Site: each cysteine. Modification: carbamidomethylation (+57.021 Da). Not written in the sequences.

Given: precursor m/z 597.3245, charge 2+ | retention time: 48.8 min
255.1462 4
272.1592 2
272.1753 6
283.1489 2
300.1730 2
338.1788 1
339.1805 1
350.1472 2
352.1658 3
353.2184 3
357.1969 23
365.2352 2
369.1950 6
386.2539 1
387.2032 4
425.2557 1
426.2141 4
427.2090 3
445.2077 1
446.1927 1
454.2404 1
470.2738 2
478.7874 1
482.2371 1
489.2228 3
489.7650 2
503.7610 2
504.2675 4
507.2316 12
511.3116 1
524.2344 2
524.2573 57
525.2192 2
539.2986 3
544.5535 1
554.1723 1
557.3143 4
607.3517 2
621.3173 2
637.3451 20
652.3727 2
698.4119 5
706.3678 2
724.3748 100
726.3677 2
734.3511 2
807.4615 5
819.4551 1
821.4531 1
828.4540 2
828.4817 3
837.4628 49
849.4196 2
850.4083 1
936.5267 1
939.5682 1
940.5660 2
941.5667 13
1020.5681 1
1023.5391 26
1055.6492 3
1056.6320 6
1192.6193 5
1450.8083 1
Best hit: GIWLSIPHDR
Posterior probability: 99%
Chemical formula: C55H84N16O14
Calculated monoisotopic mass: 1192.6353 Da
Cleavages seen: 6 of 9
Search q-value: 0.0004
Observed mass: 1192.634 Da
Order not fixed by the main ion series: G1-I2, H8-R10
Fragment ions: 427.2090 (y3), 524.2573 (y4), 637.3451 (y5), 724.3748 (y6), 837.4628 (y7), 1023.5391 (y8), 357.1969 (b3), 470.2738 (b4), 557.3143 (b5), 507.2316 (y4-NH3), 706.3678 (y6-H2O), 819.4551 (y7-H2O), 503.7610 (y8-NH3^2), 339.1805 (b3-H2O), 539.2986 (b5-H2O), 652.3727 (b6-H2O), 272.1753 (internal-IW-CO), 300.1730 (internal-IW), 350.1472 (internal-PHD), 369.1950 (internal-WLS-H2O), 387.2032 (internal-WLS)

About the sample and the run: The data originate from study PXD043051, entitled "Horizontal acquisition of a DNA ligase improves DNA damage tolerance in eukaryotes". The material is from Adineta vaga. Recorded for this sample: material: whole animal soluble protein extract. Protein cleavage by trypsin. Data were collected on timsTOF Pro.